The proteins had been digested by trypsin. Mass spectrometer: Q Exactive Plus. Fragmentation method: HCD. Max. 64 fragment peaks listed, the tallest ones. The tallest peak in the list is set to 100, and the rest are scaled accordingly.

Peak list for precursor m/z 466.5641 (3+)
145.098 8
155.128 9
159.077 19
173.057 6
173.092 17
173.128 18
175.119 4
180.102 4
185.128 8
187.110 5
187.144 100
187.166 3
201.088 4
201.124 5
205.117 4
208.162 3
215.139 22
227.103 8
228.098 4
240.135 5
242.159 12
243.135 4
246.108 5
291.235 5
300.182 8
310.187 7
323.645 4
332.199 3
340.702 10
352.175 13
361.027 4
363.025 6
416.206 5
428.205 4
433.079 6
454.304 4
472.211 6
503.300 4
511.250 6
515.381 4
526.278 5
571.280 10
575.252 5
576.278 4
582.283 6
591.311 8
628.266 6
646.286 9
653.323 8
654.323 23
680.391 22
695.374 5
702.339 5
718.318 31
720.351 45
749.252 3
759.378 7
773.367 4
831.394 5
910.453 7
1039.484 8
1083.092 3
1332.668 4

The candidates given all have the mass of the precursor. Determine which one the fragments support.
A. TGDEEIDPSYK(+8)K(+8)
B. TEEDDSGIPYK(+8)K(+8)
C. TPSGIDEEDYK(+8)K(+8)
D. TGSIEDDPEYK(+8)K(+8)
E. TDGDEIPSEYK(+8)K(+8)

D fits best.

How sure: confident
Peak annotations:
ion	m/z
y1	155.128
b2	159.077
b3-H2O	228.098
b3	246.108
y2	291.235
y5 2+	340.702
y3	454.304
y8-H2O 2+	511.250
y5	680.391
y7	910.453
y8	1039.484